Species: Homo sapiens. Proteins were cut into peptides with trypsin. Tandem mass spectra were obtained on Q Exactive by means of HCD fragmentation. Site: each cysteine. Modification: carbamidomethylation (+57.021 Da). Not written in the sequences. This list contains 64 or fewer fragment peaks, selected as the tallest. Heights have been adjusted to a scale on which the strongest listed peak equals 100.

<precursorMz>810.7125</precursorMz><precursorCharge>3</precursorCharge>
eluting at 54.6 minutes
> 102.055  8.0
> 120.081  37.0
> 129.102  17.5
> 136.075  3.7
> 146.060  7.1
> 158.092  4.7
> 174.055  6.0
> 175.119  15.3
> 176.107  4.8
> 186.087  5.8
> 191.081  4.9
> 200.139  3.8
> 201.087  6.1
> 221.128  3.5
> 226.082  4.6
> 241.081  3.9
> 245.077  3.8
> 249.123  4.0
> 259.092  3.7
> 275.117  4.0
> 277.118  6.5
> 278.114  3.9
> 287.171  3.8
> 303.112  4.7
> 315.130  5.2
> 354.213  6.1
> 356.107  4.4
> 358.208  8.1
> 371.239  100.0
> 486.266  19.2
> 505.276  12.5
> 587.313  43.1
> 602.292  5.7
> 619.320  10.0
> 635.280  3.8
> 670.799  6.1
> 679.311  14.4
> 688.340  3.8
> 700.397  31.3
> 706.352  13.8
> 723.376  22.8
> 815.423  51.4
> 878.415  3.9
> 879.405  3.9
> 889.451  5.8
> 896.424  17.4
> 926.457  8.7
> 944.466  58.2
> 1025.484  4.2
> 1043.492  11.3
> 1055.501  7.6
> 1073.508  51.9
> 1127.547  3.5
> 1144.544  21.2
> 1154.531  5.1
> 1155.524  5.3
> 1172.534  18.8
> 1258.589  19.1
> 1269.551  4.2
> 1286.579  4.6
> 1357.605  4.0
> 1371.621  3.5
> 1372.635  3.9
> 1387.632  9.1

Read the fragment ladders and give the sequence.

Precursor m/z 810.7125 at 3+ works out to 2429.116 Da neutral mass.

The y ions, taken from the C-terminus, build up from water plus a proton (19.018):
y1 175.119: +156.101 = R
y3 371.239: +196.120 = possibly P + V (order not shown)
y4 486.266: +115.027 = D
y5 587.313: +101.047 = T
y6 700.397: +113.084 = L/I
y7 815.423: +115.026 = D
y8 944.466: +129.043 = E
y9 1073.508: +129.042 = E
y10 1144.544: +71.036 = A
y11 1258.589: +114.045 = N
y12 1387.632: +129.043 = E
Delta (MH+ - last y): 1042.49 = residues not identified by this step

b ladder as read from the N-terminus, with a proton (1.007) as the base:
b2 200.139: +199.132 = possibly A + K (order not shown)
b3 287.171: +87.032 = S
b4 358.208: +71.037 = A
b5 505.276: +147.068 = F
b6 619.320: +114.044 = N
b7 706.352: +87.032 = S
b8 896.424: +190.072 = W(+3.99)
b9 1043.492: +147.068 = F
b10 1172.534: +129.042 = E
b11 1286.579: +114.045 = N
b12 1357.605: +71.026 = A

Sequence with mass gaps: (199.132 Da)SAFNSW(+3.99)FENAEEDLTD(196.120 Da)R. L is written for L/I.

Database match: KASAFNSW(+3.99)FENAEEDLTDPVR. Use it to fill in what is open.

199.132 = KA (calculated 199.132)
196.120 = PV (calculated 196.121)
Calculated mass 2429.114 Da; observed 2429.116 Da.

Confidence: probable
Fragment ions: 102.055 [E immonium], 120.081 [F immonium], 158.092 [y1-NH3], 175.119 [y1], 186.087 [int NA], 200.139 [b2], 201.087 [int AE], 241.081 [int EE-H2O], 245.077 [int ED], 249.123 [int FE-CO], 259.092 [int EE], 277.118 [int FE], 278.114 [int SW(+3.99)], 287.171 [b3], 315.130 [int ENA], 354.213 [y3-NH3], 358.208 [b4], 371.239 [y3], 486.266 [y4], 505.276 [b5], 587.313 [y5], 602.292 [b6-NH3], 619.320 [b6], 635.280 [b11-NH3++], 670.799 [b12-NH3++], 679.311 [b12++], 688.340 [b7-H2O], 700.397 [y6], 706.352 [b7], 815.423 [y7], 878.415 [b8-H2O], 879.405 [b8-NH3], 896.424 [b8], 926.457 [y8-H2O], 944.466 [y8], 1025.484 [b9-H2O], 1043.492 [b9], 1055.501 [y9-H2O], 1073.508 [y9], 1144.544 [y10], 1154.531 [b10-H2O], 1172.534 [b10], 1258.589 [y11], 1269.551 [b11-NH3], 1286.579 [b11], 1357.605 [b12], 1387.632 [y12]